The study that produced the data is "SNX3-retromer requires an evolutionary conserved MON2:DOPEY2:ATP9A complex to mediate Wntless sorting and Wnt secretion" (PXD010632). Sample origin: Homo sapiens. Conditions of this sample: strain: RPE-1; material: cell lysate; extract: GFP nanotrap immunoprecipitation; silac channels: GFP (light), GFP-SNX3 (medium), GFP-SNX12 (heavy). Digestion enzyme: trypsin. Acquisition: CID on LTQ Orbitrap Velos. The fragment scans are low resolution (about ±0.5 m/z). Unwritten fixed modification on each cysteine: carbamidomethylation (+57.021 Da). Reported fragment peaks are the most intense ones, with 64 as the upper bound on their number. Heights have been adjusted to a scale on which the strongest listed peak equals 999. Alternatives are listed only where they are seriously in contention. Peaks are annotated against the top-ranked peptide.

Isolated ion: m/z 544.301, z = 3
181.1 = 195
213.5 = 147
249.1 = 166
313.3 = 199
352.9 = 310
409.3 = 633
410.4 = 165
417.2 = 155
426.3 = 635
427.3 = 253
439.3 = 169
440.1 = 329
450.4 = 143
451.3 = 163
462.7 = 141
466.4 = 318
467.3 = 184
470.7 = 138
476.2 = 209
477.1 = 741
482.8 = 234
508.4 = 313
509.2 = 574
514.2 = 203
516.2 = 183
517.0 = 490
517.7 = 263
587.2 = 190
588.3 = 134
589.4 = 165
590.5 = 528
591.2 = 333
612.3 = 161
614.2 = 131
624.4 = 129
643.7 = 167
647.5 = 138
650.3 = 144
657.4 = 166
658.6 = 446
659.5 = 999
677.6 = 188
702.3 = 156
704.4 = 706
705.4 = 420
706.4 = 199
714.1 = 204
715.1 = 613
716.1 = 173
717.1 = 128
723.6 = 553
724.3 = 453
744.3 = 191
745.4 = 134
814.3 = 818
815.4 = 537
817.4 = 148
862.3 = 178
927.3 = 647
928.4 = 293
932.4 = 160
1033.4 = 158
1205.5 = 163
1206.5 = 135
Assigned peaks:
  659.5 y10++
  814.3 b7
  704.4 y5
  927.3 b8
  426.3 y3
  409.3 y6++
  723.6 y11++
  815.4 b7 isotope
  590.5 y9++
  517.0 y8++
  705.4 y5 isotope
  440.1 y10+++
  352.9 y5++
  928.4 b8 isotope
  427.3 y3 isotope
  313.3 y2
  181.1 y1
  451.3 b4
  1205.5 b10
  932.4 y7
  1033.4 y8
  817.4 y6
  1206.5 b10 isotope
Ranked matches:
#1 ALEHFTDLYDIK(+4)R(+6): very strong
Calculated monoisotopic mass: 1629.8760 Da
Share of listed intensity explained: 50%
Bonds covered: 10 of 12
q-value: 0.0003
From protein: Clathrin heavy chain 1 (CLTC, Q00610)
Position in protein: 626-638
Protein's organism: Homo sapiens